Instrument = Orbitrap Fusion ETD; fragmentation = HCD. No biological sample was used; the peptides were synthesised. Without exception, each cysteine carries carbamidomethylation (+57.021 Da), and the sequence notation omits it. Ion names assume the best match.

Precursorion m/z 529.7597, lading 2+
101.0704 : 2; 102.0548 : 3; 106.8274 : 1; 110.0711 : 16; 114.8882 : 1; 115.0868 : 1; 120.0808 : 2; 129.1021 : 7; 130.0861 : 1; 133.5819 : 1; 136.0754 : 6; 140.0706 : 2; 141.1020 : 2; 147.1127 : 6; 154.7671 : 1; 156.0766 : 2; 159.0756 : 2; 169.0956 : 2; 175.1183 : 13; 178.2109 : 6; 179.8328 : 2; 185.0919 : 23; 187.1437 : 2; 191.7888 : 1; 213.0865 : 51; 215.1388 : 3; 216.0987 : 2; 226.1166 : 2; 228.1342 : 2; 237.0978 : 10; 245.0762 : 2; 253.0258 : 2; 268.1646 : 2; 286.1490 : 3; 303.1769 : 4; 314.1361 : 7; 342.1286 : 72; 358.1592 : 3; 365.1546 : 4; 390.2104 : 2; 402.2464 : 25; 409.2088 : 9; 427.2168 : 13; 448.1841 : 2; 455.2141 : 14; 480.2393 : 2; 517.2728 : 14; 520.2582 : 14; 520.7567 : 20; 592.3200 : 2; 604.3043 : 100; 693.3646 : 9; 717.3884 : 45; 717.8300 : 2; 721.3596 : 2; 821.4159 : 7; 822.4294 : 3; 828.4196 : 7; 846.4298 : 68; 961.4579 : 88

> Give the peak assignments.
101.07: immonium Q; 102.05: immonium E; 175.12: y1; 185.09: a2; 213.09: b2; 228.13: int(VQ); 245.08: int(DE); 286.15: y2-NH3; 303.18: y2; 314.14: a3; 342.13: b3; 358.16: int(DEI); 402.25: y3; 427.22: a4; 455.21: b4; 517.27: y4; 520.76: parent-H2O++; 604.30: y5; 717.39: y6; 828.42: y7-H2O; 846.43: y7; 961.46: y8

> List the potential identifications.
1. PDEISDVQR, firm

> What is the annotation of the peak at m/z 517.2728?
m/z: 517.2728 | Ion: y4 | Description: the last 4 residues (DVQR), charge 1+